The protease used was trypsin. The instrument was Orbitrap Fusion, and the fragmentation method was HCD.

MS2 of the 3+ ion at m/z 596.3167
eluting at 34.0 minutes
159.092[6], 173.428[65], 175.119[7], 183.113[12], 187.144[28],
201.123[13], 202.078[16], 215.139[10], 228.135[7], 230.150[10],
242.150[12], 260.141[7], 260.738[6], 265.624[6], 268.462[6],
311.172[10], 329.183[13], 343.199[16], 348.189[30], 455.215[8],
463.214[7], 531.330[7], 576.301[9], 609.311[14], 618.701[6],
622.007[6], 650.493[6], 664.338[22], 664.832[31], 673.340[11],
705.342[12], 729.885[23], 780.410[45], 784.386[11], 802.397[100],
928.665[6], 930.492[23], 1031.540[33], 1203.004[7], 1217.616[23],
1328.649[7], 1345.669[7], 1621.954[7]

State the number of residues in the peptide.
Its length is 17 residues.

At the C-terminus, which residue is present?
Lysine, symbol K.

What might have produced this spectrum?
GAVTLQWTKPELDGGSK
Assignment confidence: 0.99
Competing matches: none in contention

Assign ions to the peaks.
159.092 [immonium W], 183.113 [internal-VT-H2O], 187.144 [internal-TL-CO], 201.123 [internal-VT], 215.139 [internal-TL], 228.135 [b3], 230.150 [internal-TK], 242.150 [internal-LQ], 311.172 [b4-H2O], 329.183 [b4], 343.199 [internal-TLQ], 348.189 [y4], 455.215 [internal-PELD], 463.214 [y5], 576.301 [y6], 609.311 [y11++], 664.338 [y12-H2O++], 664.832 [y12-NH3++], 673.340 [y12++], 705.342 [y7], 729.885 [y13++], 780.410 [y14++], 784.386 [y8-H2O], 802.397 [y8], 930.492 [y9], 1031.540 [y10], 1217.616 [y11], 1328.649 [y12-NH3], 1345.669 [y12]

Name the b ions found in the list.
b3 and b4.

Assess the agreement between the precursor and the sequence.
Calculated m/z: 596.3160; error: +1.2 ppm.

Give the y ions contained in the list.
y4, y5, y6, y7, y8, y9, y10, y11, y12, y13 and y14.

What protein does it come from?
Titin isoform X1 (ttn.2, A0A1S3PNJ9, Salmo salar), residues 20899 to 20915 (other genes whose proteins hold it: 1).